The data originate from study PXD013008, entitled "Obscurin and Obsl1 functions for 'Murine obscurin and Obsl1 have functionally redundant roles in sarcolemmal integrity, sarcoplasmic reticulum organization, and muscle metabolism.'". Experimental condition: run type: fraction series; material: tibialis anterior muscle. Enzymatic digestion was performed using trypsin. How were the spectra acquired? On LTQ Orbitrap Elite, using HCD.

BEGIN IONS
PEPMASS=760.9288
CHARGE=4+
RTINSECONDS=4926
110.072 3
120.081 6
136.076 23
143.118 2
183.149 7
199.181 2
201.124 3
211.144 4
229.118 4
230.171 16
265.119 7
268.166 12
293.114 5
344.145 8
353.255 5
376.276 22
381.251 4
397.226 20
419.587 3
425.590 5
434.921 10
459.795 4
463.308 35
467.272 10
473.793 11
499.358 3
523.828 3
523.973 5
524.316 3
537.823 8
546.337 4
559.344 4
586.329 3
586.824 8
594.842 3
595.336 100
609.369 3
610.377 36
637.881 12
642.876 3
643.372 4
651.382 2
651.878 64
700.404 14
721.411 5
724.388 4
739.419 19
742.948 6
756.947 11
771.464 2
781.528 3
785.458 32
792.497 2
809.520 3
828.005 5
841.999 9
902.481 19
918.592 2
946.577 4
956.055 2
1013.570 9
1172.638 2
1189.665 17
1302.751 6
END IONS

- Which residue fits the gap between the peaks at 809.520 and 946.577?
  The gap equals 137.057 and corresponds to histidine (H), which has a residue mass of 137.059.

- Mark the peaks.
  110.072  immonium H
120.081  immonium F
136.076  immonium Y
183.149  internal-LP-CO
201.124  internal-DL-CO
211.144  internal-LP
229.118  internal-DL
230.171  cleaved tag
265.119  internal-YE-CO
268.166  internal-PLG
293.114  internal-YE
344.145  internal-LDD
376.276  y1
381.251  internal-LPLG
397.226  b9^3
434.921  b10^3
463.308  y2
467.272  b11^3
473.793  b7^2
499.358  b2
523.973  b13^3
537.823  b8^2
586.329  b9-H2O^2
586.824  b9-NH3^2
595.336  b9^2
610.377  y3
642.876  b10-H2O^2
643.372  b10-NH3^2
651.878  b10^2
700.404  b11^2
721.411  y4-H2O
739.419  y4
756.947  b12^2
781.528  a6
785.458  b13^2
792.497  b6-NH3
809.520  b6
841.999  b14^2
902.481  y5
946.577  b7
956.055  b16^2
1013.570  b17^2
1172.638  b9-NH3
1189.665  b9
1302.751  b10

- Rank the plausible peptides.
  (tmt)-IRPGGVHQDLPLGLLDDIYEFSK(tmt) (confidence 0.99)

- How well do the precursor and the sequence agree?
  m/z calculated: 760.9273. Resulting error: +2.0 ppm.

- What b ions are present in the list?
  b2, b6, b7, b8, b9, b10, b11, b12, b13, b14, b16 and b17.

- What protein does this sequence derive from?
  NADH dehydrogenase [ubiquinone] iron-sulfur protein 2, mitochondrial (Ndufs2, Q91WD5), residues 227 to 249.